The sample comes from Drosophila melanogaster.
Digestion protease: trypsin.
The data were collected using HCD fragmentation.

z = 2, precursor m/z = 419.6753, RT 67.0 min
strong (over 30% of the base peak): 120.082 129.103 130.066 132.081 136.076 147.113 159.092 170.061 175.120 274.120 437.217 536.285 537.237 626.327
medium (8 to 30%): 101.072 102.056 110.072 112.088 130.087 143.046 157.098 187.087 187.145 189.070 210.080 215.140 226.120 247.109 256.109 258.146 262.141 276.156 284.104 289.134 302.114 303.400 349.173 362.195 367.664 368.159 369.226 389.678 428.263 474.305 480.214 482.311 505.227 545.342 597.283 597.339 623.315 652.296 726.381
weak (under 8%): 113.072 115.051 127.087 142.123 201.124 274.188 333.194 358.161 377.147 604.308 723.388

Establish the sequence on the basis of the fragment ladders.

The precursor at m/z 419.6753, charge 2+, has a neutral mass of 837.336 Da.

y ions read from the C-terminal end; the starting point is water plus a proton (19.018):
y1 147.113: +128.095 = K
y2 262.141: +115.028 = D
y3 349.173: +87.032 = S
y4 480.214: +131.041 = M
y5 537.237: +57.023 = G
Whole peptide (MH+) minus the last y ion: 301.11 = tentatively D + W, order unknown

Combined: [301.11 Da]GMSDK. These steps give only the mass of each gap.

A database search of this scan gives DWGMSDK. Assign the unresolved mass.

- DW: calculated 301.106, observed 301.11
The peptide's calculated mass is 837.333 Da.

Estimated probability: 0.99
Peaks accounted for: y(1)-H2O (129.10), y(1)-NH3 (130.09), y(1) (147.11), immonium W (159.09), y(2) (262.14), a(2) (274.12), b(2)-H2O (284.10), b(2) (302.11), y(3) (349.17), y(4) (480.21), y(5) (537.24)